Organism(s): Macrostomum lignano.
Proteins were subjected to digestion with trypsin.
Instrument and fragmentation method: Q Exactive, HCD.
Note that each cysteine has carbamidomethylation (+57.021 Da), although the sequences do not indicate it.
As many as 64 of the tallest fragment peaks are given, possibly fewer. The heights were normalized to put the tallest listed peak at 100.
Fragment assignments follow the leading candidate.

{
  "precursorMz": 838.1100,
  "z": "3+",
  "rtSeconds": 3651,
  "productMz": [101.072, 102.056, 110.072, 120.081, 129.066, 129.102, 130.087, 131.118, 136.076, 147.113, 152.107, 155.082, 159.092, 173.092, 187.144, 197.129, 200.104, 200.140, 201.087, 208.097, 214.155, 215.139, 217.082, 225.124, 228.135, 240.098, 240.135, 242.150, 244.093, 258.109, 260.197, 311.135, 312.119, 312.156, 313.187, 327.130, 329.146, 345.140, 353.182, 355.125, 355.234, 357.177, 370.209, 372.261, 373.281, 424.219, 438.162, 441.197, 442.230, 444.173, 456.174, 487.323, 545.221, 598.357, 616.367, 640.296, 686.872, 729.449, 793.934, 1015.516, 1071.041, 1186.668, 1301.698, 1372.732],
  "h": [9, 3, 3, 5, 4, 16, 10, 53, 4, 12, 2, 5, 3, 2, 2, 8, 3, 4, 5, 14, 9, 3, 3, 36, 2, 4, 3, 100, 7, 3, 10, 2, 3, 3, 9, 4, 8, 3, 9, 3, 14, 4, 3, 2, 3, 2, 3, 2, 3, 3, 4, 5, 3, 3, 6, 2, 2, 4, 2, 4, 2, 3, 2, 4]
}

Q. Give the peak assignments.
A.
147.113  y1
260.197  y2
373.281  y3
187.144  y3 2+
487.323  y4
616.367  y5
729.449  y6
1186.668  y10
1301.698  y11
1372.732  y12
686.872  y12 2+
793.934  y14 2+
1015.516  y18 2+
242.150  b2
355.234  b3
129.102  y1-H2O
130.087  y1-NH3
598.357  y5-H2O
1071.041  y19-NH3 2+
225.124  b2-NH3
214.155  a2
173.092  internal AE-CO
197.129  internal TL-H2O
200.104  internal QA
200.140  internal NL-CO
201.087  internal AE
215.139  internal TL
217.082  internal DT
228.135  internal NL
240.098  internal EQ-H2O
244.093  internal QD
258.109  internal EQ
311.135  internal QAE-H2O
313.187  internal LQA
327.130  internal QDT-H2O
329.146  internal QAE
345.140  internal QDT
357.177  internal IEN
370.209  internal QLQ
442.230  internal LQAE
444.173  internal AEQD
101.072  Q immonium
102.056  E immonium

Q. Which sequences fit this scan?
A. LQLQAEQDTLADAEEKIENLIK [firm]

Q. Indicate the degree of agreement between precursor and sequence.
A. The mass error is +0.5 ppm, as the calculated m/z is 838.1095.

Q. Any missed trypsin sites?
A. Yes, 1: after K16.